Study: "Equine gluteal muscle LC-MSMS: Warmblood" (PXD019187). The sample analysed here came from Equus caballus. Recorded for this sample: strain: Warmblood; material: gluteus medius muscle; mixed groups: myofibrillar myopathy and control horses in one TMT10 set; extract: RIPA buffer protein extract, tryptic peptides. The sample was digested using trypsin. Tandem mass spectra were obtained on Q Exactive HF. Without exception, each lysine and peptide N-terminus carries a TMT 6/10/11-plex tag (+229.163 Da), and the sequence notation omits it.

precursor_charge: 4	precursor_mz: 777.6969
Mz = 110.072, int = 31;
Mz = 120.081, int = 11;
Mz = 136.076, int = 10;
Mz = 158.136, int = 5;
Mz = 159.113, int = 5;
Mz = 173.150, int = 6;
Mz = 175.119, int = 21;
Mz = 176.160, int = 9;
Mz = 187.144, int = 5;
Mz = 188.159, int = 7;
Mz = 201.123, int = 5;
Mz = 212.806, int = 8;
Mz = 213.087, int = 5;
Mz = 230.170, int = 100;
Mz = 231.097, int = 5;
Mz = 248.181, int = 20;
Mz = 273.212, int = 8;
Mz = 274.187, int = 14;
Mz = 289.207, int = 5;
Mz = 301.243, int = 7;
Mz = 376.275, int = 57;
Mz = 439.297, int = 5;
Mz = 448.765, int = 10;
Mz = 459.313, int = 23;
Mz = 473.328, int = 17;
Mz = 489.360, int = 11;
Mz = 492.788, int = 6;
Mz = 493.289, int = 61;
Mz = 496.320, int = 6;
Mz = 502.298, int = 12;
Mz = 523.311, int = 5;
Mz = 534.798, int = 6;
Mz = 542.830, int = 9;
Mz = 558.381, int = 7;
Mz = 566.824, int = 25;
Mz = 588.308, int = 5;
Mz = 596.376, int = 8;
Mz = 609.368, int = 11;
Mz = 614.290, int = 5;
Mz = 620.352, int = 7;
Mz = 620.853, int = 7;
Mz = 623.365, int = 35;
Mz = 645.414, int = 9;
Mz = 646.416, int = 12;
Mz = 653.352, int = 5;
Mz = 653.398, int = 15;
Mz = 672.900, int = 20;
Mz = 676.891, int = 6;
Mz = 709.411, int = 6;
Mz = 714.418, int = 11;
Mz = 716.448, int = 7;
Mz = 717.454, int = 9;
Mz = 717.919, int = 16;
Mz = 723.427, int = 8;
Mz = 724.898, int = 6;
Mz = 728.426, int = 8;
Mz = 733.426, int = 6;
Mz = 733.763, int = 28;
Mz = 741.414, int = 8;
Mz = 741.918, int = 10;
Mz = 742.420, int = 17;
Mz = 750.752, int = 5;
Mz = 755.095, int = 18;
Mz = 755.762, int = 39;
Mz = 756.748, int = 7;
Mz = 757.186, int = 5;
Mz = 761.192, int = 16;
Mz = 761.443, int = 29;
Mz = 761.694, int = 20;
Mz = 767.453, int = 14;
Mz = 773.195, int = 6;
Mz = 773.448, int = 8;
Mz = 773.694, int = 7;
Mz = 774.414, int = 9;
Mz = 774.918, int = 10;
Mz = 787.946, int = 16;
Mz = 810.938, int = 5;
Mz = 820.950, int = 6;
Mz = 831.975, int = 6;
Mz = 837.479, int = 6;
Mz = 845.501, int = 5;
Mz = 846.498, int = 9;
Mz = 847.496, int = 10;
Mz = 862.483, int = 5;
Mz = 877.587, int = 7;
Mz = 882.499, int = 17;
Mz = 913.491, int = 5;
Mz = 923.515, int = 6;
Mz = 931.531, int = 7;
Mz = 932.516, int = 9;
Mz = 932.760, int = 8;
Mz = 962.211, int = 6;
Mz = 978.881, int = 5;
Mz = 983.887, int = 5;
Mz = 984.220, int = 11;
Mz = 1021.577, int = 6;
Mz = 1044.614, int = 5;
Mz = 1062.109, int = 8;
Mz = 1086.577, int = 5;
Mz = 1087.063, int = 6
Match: EKGPDFLVTEVENGGSLGSKK
Assignment confidence: secure, 99%
Modified residues: only the fixed ones
Theoretical neutral mass: 3106.7686 Da
Explained intensity: 39%
Backbone bonds with an ion: 11 of 20
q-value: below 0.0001
Protein match: Pyruvate kinase (PKM, A0A3Q2I196)
Location: 253-273
Taxon: Equus caballus
Observed mass: 3106.758 Da
Order not shown by the fragments: E1-D5, G14-L17, G18-K20
Explained peaks: 230.170 cleaved tag, 493.289 b5^2, 376.275 y1, 623.365 b7^2, 566.824 b6^2, 672.900 b8^2, 882.499 y13^2, 717.919 y10^2, 787.946 b10^2, 653.398 y9^2, 767.453 y11^2, 714.418 b9-H2O^2, 120.081 immonium F, 773.448 parent-NH3^4, 723.427 b9^2, 596.376 y8^2, 1062.109 y16^2, 773.694 parent-NH3^4 13C, 877.587 y4, 831.975 y12^2, 709.411 y10-NH3^2, 773.195 parent-H2O^4, 923.515 y14-NH3^2, 837.479 b11^2, 439.297 y4^2